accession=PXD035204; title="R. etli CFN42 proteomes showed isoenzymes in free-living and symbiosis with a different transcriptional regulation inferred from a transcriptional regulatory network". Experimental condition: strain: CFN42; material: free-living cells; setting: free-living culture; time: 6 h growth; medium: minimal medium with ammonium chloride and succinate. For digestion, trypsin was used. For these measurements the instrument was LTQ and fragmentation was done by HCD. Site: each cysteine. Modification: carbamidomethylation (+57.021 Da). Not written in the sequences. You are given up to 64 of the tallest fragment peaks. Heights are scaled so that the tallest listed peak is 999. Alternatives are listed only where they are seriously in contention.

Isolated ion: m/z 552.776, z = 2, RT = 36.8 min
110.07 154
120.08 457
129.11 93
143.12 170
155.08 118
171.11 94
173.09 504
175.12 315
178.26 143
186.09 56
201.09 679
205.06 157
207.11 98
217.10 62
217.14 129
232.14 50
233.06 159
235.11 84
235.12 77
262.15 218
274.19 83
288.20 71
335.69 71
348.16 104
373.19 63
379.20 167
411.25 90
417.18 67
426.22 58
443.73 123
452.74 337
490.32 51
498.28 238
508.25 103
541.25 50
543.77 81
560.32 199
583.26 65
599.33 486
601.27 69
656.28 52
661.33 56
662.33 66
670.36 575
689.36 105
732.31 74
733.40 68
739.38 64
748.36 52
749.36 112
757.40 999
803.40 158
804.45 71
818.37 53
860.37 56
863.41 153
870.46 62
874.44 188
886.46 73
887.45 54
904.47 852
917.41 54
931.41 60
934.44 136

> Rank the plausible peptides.
AEFSATSHVR
Confidence in the match: 99%

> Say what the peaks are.
y7 at 757.40, y8 at 904.47, b2 at 201.09, y6 at 670.36, a2 at 173.09, y5 at 599.33, immonium F at 120.08, y8++ at 452.74, y1 at 175.12, y4 at 498.28, y7++ at 379.20, immonium H at 110.07, y8-H2O++ at 443.73, b3 at 348.16, y9-H2O++ at 508.25, int. FS-CO at 207.11, y3 at 411.25, int. FS at 235.11, y2 at 274.19, precursor-H2O++ at 543.77, y8-H2O at 886.46, y6++ at 335.69, b4-H2O at 417.18, y7-H2O at 739.38, int. FS-H2O at 217.10, y8-NH3 at 887.45